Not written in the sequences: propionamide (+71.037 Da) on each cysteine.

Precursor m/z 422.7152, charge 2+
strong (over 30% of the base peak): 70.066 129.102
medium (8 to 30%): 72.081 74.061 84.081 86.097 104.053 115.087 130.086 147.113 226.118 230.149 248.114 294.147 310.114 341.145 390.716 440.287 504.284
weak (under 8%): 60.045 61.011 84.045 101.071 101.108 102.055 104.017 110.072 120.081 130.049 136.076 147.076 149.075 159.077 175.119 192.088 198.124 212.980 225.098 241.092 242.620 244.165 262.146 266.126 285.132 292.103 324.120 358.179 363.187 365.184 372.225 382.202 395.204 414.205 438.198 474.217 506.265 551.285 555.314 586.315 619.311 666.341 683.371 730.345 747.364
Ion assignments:
ion	m/z
P immonium	70.066
Q-NH3 immonium	84.045
K-NH3 immonium	84.081
L/I immonium	86.097
Q immonium	101.071
K immonium	101.108
M immonium	104.053
y1-H2O	129.102
y1-NH3	130.086
y1	147.113
a2	198.124
b2	226.118
y2-CH4SO	230.149
y2	294.147
b3-NH3	324.120
b3	341.145
int(PIM(ox))	358.179
y6-H2O^2	365.184
p-CH4SO^2	390.716
p-NH3^2	414.205
b4	438.198
y4-CH4SO	440.287
y4	504.284
b5	551.285
y5-CH4SO	555.314
y5	619.311
y6-CH4SO	683.371
y6-NH3	730.345
y6	747.364
Best candidate: PQDPIM(ox)K
Certainty: 0.99
Close rivals: n/a
Formula: C36H61N9O12S
Theoretical neutral mass: 843.4160 Da
Precursor error: -0.2 ppm
Explained intensity: 68%
Bonds covered: 6 of 6
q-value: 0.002
Source protein: Delta-1-pyrroline-5-carboxylate dehydrogenase, mitochondrial (ALDH4A1, A7YWE4)
Position in protein: 439-445
Protein's organism: Bos taurus
Specificity: one end was not made by the enzyme
Order not shown by the fragments: none

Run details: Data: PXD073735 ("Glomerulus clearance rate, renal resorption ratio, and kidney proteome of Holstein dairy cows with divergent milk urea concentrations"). The sample comes from Bos taurus. The sample: strain: German Holstein; material: kidney cortex and medulla; medium: total mixed ration, 15% crude protein. The proteins had been digested by trypsin. Instrument | Q Exactive HF.